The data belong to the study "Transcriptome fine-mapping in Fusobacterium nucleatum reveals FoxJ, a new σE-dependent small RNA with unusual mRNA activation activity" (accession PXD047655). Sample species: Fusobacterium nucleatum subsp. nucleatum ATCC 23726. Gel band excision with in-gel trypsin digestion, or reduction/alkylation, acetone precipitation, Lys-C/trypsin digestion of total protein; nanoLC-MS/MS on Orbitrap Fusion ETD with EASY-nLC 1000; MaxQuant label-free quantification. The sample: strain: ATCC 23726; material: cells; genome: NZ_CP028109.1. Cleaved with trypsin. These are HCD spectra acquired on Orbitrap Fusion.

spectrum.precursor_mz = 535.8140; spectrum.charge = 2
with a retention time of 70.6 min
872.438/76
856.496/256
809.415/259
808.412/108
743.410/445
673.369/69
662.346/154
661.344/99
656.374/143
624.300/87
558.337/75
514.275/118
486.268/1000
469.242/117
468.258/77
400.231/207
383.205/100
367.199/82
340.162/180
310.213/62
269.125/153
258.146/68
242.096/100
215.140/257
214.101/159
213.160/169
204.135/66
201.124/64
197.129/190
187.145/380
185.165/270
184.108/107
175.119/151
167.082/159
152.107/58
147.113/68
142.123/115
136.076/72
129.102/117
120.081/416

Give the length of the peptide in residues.
Length: 11 residues.

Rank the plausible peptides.
* LTLSGLPGNAK, 99%

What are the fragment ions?
486.268: y5, 743.410: y8, 187.145: a2, 215.140: b2, 856.496: y9, 197.129: b2-H2O, 340.162: internal PGNA, 269.125: internal PGN, 656.374: y7, 469.242: y5-NH3, 129.102: y1-H2O, 258.146: internal LSG, 147.113: y1, 201.124: y2-NH3, 310.213: b3-H2O